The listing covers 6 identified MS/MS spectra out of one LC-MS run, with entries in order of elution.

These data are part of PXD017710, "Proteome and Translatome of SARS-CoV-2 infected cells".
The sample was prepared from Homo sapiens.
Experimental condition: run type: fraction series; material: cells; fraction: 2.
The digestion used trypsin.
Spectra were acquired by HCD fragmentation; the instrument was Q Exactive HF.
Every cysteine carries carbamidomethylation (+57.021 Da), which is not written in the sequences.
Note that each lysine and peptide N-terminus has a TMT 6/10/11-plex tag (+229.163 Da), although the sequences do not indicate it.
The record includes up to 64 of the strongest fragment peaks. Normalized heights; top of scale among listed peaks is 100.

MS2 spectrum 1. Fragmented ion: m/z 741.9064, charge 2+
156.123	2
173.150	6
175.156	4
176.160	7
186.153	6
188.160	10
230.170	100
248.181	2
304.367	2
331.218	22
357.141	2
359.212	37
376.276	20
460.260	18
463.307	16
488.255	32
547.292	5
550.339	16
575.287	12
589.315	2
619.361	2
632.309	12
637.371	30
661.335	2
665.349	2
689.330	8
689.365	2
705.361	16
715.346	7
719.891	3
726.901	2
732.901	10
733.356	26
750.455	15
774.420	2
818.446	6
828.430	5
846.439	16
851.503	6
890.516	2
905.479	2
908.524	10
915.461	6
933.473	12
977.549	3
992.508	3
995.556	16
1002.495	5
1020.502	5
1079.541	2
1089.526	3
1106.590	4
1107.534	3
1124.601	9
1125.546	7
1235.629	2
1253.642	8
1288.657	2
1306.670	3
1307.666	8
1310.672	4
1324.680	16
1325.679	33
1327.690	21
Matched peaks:
- whole tag, 230.170
- a1, 331.218
- b1, 359.212
- y1, 376.276
- a2, 460.260
- y2, 463.307
- b2, 488.255
- a3, 547.292
- y3, 550.339
- b3, 575.287
- y4-H2O, 619.361
- b4, 632.309
- y4, 637.371
- a5, 705.361
- b5-H2O, 715.346
- precursor-H2O++, 732.901
- b5, 733.356
- y5, 750.455
- a6, 818.446
- b6-H2O, 828.430
- b6, 846.439
- y6, 851.503
- y7-H2O, 890.516
- a7, 905.479
- y7, 908.524
- b7-H2O, 915.461
- b7, 933.473
- y8-H2O, 977.549
- a8, 992.508
- y8, 995.556
- b8-H2O, 1002.495
- b8, 1020.502
- a9, 1079.541
- b9-H2O, 1089.526
- y9-H2O, 1106.590
- b9, 1107.534
- y9, 1124.601
Ranked matches:
* EESGTLSSSK	0.99
Share of listed intensity explained: 75% | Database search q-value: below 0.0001 | Taxon: Homo sapiens

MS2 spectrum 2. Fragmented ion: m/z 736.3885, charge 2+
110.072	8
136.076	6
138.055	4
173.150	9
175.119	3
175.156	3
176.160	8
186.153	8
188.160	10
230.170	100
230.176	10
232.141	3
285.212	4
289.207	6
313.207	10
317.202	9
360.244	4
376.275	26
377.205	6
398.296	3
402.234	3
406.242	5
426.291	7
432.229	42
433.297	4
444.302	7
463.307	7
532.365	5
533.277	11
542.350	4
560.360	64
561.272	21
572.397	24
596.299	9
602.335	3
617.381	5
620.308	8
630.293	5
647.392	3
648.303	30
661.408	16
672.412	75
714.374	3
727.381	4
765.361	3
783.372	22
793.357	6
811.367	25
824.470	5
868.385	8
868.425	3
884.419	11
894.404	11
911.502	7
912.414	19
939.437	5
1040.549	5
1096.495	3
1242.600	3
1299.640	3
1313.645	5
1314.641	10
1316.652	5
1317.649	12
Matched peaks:
- imm. Y, 136.076
- whole tag, 230.170
- a1, 289.207
- b1, 317.202
- y1, 376.275
- b2, 432.229
- y2, 463.307
- a3, 533.277
- y3-H2O, 542.350
- y3, 560.360
- b3, 561.272
- a4, 620.308
- b4-H2O, 630.293
- b4, 648.303
- y4, 661.408
- precursor-H2O++, 727.381
- a5, 783.372
- b5-H2O, 793.357
- b5, 811.367
- y5, 824.470
- a6, 884.419
- b6-H2O, 894.404
- y6, 911.502
- b6, 912.414
- y7, 1040.549
- b8, 1096.495
Ranked matches:
* SDESYTPSK	0.99
Share of listed intensity explained: 61% | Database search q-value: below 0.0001 | Taxon: Homo sapiens

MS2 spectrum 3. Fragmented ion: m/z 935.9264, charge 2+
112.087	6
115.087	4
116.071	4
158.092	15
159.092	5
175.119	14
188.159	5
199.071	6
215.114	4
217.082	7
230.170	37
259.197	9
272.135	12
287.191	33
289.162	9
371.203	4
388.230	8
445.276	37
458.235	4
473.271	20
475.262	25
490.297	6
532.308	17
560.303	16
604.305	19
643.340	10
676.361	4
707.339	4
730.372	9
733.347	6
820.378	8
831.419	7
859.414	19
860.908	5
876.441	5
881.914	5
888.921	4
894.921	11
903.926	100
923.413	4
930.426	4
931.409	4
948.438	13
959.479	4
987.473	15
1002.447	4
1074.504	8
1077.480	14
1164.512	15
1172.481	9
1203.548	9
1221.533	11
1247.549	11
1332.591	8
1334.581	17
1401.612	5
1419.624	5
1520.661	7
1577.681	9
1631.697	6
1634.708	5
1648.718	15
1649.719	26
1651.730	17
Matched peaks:
- imm. R-NH3, 112.087
- y1-NH3, 158.092
- imm. W, 159.092
- y1, 175.119
- int. SE-H2O, 199.071
- y2-NH3, 215.114
- int. SE, 217.082
- whole tag, 230.170
- a1, 259.197
- y3-NH3, 272.135
- b1, 287.191
- y3, 289.162
- y4-NH3, 371.203
- y4, 388.230
- a2, 445.276
- y5-NH3, 458.235
- b2, 473.271
- y5, 475.262
- a3, 532.308
- b3, 560.303
- y6, 604.305
- b4-CH4SO, 643.340
- b4, 707.339
- b5-CH4SO, 730.372
- y7, 733.347
- y8, 820.378
- b6-CH4SO, 859.414
- precursor-CH4SO++, 903.926
- b6, 923.413
- y9-H2O, 930.426
- y9-NH3, 931.409
- y9, 948.438
- b7-CH4SO, 987.473
- b8-CH4SO, 1074.504
- y10, 1077.480
- y11, 1164.512
- b9-CH4SO, 1203.548
- y12-CH4SO, 1247.549
- b10-CH4SO, 1332.591
- y13-CH4SO, 1334.581
- b11-CH4SO, 1419.624
- y14-CH4SO, 1520.661
Ranked matches:
* GWSM(ox)SEQSEESVGGR	0.99
Share of listed intensity explained: 78% | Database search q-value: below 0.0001 | Taxon: Homo sapiens

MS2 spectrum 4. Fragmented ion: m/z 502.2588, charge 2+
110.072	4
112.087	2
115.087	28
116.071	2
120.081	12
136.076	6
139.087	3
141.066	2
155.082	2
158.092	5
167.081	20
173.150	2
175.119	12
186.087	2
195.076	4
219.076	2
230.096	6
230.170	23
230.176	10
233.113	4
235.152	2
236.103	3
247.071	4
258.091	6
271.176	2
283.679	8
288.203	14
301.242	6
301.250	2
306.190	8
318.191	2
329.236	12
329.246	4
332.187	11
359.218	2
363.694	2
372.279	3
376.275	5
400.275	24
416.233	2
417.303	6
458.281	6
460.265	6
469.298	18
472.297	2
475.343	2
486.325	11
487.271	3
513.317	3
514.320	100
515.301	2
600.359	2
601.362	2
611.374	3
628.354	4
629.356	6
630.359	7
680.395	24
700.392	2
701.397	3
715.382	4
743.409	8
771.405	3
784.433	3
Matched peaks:
- whole tag, 230.170
- y2, 233.113
- a1, 301.242
- b1, 329.236
- a2, 372.279
- b2, 400.275
- a3, 486.325
- b3, 514.320
- b4, 611.374
- a5, 743.409
- b5, 771.405
Ranked matches:
* VANPCVD	0.90
Share of listed intensity explained: 39% | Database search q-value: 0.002 | Taxon: Bos taurus

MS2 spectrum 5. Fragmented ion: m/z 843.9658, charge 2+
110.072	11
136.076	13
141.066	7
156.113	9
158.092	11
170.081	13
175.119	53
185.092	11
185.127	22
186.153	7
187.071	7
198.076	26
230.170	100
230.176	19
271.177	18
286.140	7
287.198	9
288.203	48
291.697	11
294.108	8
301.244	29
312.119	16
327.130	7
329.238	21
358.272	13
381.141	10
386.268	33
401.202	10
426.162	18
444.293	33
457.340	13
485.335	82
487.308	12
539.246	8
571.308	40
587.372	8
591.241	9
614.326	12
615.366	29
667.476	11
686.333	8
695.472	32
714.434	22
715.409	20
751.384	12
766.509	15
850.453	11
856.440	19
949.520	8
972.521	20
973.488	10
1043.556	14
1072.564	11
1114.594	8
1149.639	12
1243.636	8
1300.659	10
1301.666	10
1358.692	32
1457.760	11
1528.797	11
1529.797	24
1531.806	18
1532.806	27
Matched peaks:
- y1-NH3, 158.092
- y1, 175.119
- whole tag, 230.170
- y2-NH3, 271.177
- int. EGV, 286.140
- y2, 288.203
- a1, 301.244
- b1, 329.238
- y4, 444.293
- b3, 487.308
- a4, 587.372
- b4, 615.366
- b5, 714.434
- y7, 715.409
- b7, 972.521
- y9, 973.488
- b8, 1043.556
- y10, 1072.564
- b9, 1114.594
- b10, 1243.636
- b11, 1300.659
- y12, 1301.666
- y13, 1358.692
Ranked matches:
* VGTQVEEAAEGVLR	0.99
Share of listed intensity explained: 45% | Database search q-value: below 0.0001 | Taxon: Homo sapiens

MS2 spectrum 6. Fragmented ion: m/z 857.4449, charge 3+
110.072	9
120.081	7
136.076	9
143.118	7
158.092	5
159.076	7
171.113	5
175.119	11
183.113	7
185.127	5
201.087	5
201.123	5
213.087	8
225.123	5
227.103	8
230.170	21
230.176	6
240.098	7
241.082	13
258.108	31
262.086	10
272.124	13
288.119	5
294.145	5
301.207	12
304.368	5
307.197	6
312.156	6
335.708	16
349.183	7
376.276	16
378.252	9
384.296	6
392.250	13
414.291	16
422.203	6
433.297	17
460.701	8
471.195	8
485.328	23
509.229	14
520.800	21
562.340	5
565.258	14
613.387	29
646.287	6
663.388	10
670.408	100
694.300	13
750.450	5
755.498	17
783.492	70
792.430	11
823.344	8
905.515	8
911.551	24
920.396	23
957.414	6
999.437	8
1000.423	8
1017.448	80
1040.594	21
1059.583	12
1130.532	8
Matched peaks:
- int. GI-CO, 143.118
- y1-NH3, 158.092
- int. SA, 159.076
- int. GI, 171.113
- y1, 175.119
- int. LS-H2O, 183.113
- int. IA, 185.127
- int. AE, 201.087
- int. LS, 201.123
- int. PE, 227.103
- whole tag, 230.170
- int. QE-H2O, 240.098
- int. QE, 258.108
- int. SAE, 288.119
- b1, 301.207
- y3, 349.183
- b2, 414.291
- y8++, 460.701
- b3, 485.328
- y9++, 509.229
- y5, 565.258
- b4, 613.387
- b5, 670.408
- y6, 694.300
- a6, 755.498
- b6, 783.492
- y7, 823.344
- b7, 911.551
- y8, 920.396
- y9-H2O, 999.437
- y9-NH3, 1000.423
- y9, 1017.448
- b8, 1040.594
- y10, 1130.532
Ranked matches:
* AIAQGIQELSAELPPEESESSR	0.99
Share of listed intensity explained: 70% | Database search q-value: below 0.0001 | Taxon: Homo sapiens